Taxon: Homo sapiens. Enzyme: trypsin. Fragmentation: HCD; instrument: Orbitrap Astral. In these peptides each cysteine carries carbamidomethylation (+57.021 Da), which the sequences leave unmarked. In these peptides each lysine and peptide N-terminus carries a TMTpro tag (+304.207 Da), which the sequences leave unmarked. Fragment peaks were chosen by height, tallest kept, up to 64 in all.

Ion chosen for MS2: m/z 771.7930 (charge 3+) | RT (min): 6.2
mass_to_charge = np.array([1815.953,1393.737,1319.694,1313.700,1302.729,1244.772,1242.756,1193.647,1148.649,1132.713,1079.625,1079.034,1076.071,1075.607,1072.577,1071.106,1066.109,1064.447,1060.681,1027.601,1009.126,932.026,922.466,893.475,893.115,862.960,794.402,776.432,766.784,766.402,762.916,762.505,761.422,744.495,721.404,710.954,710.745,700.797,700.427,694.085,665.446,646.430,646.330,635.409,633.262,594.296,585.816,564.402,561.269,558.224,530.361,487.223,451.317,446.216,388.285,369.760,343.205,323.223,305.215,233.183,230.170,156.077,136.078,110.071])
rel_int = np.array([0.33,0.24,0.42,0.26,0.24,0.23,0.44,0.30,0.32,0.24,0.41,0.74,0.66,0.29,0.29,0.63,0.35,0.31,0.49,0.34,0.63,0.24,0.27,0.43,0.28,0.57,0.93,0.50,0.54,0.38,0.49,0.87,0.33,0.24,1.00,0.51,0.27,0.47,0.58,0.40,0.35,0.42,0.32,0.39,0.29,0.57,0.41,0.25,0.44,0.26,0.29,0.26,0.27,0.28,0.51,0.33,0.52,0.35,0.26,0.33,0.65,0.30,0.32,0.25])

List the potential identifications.
CESIVEPKPTLK
Assignment confidence: 0.99

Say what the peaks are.
tag ion = 305.22; y1 = 451.32; y2 = 564.40; b2 = 594.30; y6²⁺ = 646.43; y3 = 665.45; y7²⁺ = 710.95; y4-H2O = 744.50; y4 = 762.51; a4 = 766.40; b8²⁺ = 776.43; b4 = 794.40; b5 = 893.48; b11²⁺ = 932.03

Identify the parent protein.
P2X purinoceptor 7 (P2RX7, Q99572), residues 388 to 399.

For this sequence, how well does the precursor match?
theoretical_mz=771.7938; error=-1.0 ppm.

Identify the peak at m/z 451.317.
The peak at m/z 451.317 belongs to y1, i.e. the last residue (K), charge 1+.